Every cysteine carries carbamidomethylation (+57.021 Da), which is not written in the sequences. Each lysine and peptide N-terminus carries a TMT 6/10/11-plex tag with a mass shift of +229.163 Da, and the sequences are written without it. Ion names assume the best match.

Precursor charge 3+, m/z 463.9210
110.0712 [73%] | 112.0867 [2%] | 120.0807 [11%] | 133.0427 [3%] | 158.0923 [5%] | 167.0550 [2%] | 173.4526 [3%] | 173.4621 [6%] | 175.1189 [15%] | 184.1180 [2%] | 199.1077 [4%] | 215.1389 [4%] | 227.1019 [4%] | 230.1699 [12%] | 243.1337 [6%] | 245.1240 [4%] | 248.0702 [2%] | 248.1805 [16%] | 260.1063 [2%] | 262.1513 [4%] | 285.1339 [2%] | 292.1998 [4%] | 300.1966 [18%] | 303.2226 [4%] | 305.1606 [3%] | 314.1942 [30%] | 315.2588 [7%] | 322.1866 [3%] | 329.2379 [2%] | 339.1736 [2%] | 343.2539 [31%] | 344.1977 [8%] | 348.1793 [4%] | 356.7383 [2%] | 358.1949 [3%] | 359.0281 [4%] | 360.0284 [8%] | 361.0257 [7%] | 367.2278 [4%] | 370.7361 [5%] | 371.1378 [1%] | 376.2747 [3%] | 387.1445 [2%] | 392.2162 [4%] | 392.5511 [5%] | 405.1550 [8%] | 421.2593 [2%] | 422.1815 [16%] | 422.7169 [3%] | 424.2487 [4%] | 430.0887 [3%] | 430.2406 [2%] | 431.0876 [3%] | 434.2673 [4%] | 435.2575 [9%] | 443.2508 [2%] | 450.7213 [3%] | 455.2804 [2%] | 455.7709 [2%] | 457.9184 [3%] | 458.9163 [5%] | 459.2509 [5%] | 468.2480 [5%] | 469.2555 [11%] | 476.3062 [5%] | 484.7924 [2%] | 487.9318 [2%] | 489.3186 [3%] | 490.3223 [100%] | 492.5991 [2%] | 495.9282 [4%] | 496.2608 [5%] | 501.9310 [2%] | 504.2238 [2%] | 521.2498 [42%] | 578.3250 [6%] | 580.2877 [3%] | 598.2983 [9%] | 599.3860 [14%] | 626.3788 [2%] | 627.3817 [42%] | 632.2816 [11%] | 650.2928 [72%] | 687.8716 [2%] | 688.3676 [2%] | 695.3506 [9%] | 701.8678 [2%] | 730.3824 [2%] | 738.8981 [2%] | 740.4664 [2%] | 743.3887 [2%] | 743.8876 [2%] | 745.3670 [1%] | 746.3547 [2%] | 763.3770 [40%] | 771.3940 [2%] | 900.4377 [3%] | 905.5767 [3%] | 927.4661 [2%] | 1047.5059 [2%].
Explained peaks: 175.1189 (y1), 262.1513 (y2), 422.1815 (y3), 521.2498 (y4), 650.2928 (y5), 763.3770 (y6), 900.4377 (y7), 450.7213 (y7^2), 1047.5059 (y8), 343.2539 (b1), 490.3223 (b2), 627.3817 (b3), 314.1942 (b3^2), 740.4664 (b4), 370.7361 (b4^2), 435.2575 (b5^2), 484.7924 (b6^2), 158.0923 (y1-NH3), 245.1240 (y2-NH3), 405.1550 (y3-NH3), 504.2238 (y4-NH3), 632.2816 (y5-H2O), 745.3670 (y6-H2O), 746.3547 (y6-NH3), 315.2588 (a1), 599.3860 (a3), 457.9184 (precursor-H2O^3), 215.1389 (LE-CO internal), 243.1337 (LE internal), 248.0702 (CS internal), 260.1063 (VC internal), 285.1339 (FH internal), 110.0712 (immonium H), 112.0867 (immonium R-NH3), 120.0807 (immonium F), 133.0427 (immonium C(cam)), 230.1699 (tag ion)
Sequence: IFHLEVCSR
Posterior probability: 99%
Formula: C59[13C]4H101N16[15N]O16S
Theoretical neutral mass: 1388.7437 Da
Explained intensity: 71%
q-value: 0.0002
Precursor neutral mass: 1388.741 Da
Stretches of unproven order: none

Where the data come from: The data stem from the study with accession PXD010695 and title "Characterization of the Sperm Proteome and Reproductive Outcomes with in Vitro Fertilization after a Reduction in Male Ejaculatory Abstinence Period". The sample material stems from Homo sapiens. Experimental condition: material: sperm from semen; clinical group: normal. Proteolytic enzyme: trypsin. Note that the data were acquired on Orbitrap Fusion with HCD fragmentation.